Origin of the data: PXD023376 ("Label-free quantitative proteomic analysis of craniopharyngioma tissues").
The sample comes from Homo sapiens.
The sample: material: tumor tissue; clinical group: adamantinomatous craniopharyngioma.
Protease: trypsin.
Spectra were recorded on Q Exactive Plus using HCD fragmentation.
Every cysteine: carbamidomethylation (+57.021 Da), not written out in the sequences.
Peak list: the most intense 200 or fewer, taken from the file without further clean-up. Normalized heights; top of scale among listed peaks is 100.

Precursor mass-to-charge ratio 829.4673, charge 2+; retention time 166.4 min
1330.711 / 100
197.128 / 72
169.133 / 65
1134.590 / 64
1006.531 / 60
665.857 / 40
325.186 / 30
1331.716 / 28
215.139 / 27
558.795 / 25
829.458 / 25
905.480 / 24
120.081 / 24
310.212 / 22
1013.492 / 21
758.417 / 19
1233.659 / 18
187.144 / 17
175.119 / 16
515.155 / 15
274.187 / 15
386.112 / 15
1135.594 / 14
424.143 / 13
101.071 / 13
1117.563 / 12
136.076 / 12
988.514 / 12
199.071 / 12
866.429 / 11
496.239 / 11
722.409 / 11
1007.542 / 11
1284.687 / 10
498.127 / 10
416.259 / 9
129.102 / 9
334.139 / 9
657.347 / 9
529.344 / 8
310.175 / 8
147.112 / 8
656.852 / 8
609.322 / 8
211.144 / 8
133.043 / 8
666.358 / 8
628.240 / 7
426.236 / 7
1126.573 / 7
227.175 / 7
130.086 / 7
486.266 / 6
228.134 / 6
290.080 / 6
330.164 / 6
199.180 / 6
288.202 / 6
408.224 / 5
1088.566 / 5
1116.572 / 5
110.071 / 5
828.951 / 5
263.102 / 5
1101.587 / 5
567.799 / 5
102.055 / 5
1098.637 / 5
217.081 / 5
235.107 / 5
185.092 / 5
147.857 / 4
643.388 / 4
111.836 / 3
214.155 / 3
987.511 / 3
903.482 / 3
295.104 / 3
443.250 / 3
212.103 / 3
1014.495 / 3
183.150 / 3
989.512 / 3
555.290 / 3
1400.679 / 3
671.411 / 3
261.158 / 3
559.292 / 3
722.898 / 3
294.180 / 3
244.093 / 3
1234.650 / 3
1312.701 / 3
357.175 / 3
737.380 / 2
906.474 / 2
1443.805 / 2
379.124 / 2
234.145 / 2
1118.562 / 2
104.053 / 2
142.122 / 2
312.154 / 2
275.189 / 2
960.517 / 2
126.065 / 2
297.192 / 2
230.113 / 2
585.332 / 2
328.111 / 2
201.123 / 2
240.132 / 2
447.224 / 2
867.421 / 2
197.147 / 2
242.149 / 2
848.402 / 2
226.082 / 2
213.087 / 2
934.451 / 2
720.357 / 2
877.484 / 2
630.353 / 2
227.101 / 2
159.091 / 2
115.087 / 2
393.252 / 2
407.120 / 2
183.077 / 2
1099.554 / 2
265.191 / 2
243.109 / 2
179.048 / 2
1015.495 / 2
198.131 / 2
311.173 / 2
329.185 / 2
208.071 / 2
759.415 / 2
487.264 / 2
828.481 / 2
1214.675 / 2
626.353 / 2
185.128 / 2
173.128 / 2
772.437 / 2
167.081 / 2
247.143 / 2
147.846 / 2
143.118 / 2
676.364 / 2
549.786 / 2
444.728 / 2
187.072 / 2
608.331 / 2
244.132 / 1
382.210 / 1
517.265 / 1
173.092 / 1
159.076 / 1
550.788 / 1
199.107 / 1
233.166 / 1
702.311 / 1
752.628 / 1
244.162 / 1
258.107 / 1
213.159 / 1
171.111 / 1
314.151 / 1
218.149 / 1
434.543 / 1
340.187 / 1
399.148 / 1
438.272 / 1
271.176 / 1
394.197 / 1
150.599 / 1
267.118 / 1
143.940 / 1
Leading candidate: ITIPVQTFS[+27.9949]NLQIR, probability 90%
Modified residues: formylation on S9; Elemental formula: C75H124N20O22; Monoisotopic mass: 1656.9199 Da; Mass error: +0.1 ppm; Explained intensity: 59%; Protein: Glial fibrillary acidic protein (GFAP, P14136); Protein positions: 377-390; Order taken from the database: I1-T2
Peak identities:
- y_11, 1330.711
- b_2-H2O, 197.128
- y_9, 1134.590
- y_8, 1006.531
- y_11(2+), 665.857
- int PVQ, 325.186
- y_11 13C, 1331.716
- b_2, 215.139
- y_9-H2O(2+), 558.795
- y_7, 905.480
- immonium F, 120.081
- b_3-H2O, 310.212
- y_6, 758.417
- y_10, 1233.659
- a_2, 187.144
- y_1, 175.119
- y_9 13C, 1135.594
- immonium Q, 101.071
- y_9-NH3, 1117.563
- y_8-H2O, 988.514
- y_12(2+), 722.409
- y_8 13C, 1007.542
- y_3, 416.259
- y_11-NH3(2+), 657.347
- y_4, 529.344
- y_11-H2O(2+), 656.852
- int IP, 211.144
- y_11(2+) 13C, 666.358
- int PVQT, 426.236
- int VQ, 228.134
- y_2, 288.202
- y_9-H2O, 1116.572
- int FS[+27.9949], 263.102
- y_9(2+), 567.799
- int FS[+27.9949]-CO, 235.107
- y_5, 643.388
- int LQ-CO, 214.155
- int QT-H2O, 212.103
- int IP-CO, 183.150
- y_8-H2O 13C, 989.512
- y_9-H2O(2+) 13C, 559.292
- y_11-H2O, 1312.701
- y_12, 1443.805
- y_9-NH3 13C, 1118.562
- int QT, 230.113
- int LQ, 242.149
- b_2-H2O 13C, 198.131
- int VQT-H2O, 311.173
- int VQT, 329.185
- y_6 13C, 759.415
- y_7-NH3(2+), 444.728
- y_10-H2O(2+), 608.331
- int IPVQ, 438.272
- y_2-NH3, 271.176